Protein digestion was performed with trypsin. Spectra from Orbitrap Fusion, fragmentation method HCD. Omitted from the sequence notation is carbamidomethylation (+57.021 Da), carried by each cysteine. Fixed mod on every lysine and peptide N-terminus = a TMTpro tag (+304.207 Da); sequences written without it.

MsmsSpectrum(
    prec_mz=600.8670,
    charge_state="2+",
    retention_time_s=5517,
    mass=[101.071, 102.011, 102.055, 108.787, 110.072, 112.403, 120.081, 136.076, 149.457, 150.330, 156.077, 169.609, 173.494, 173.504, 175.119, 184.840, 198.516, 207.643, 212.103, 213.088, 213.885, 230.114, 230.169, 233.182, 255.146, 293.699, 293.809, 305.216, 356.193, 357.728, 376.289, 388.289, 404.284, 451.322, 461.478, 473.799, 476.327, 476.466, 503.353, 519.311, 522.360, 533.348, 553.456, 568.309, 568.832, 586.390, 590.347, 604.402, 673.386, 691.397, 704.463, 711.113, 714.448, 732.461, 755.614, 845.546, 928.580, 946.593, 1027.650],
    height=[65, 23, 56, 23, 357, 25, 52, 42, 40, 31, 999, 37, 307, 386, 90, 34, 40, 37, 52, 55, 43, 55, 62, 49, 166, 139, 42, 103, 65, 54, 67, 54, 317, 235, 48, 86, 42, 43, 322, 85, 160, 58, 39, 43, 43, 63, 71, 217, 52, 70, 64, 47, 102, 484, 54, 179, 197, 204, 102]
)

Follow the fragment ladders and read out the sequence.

The precursor ion at m/z 600.8670 carries charge 2+, so its neutral mass is 1199.719 Da.

Starting from water plus a proton (19.018), the y series reads from the C-terminus:
y1 156.077: +137.059 = H
y2 255.146: +99.069 = V
y3 356.193: +101.047 = T
MH+ exceeds the last y ion by 844.53, corresponding to a gap, not read here

b series, N-terminal residue first, counted from a proton (1.007):
b1 404.284: +403.277 = V with the terminal +304.21
b2 503.353: +99.069 = V
b3 604.402: +101.049 = T
b4 732.461: +128.059 = Q
b5 845.546: +113.085 = L/I
b6 946.593: +101.047 = T
Gap between the last b ion and the whole peptide (MH+, less water): 236.12 = possibly H + V (order not shown)

Matched peptide: VVTQITVH. Calculated mass: 1199.720 Da. Note that the steps do not separate L from I.

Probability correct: 99%
Peaks accounted for: 101.071 [Q immonium]; 110.072 [H immonium]; 156.077 [y1]; 212.103 [internal-TQ-H2O]; 230.114 [internal-TQ]; 255.146 [y2]; 305.216 [cleaved tag]; 356.193 [y3]; 376.289 [a1]; 404.284 [b1]; 503.353 [b2]; 586.390 [b3-H2O]; 604.402 [b3]; 704.463 [a4]; 714.448 [b4-H2O]; 732.461 [b4]; 845.546 [b5]; 928.580 [b6-H2O]; 946.593 [b6]; 1027.650 [b7-H2O]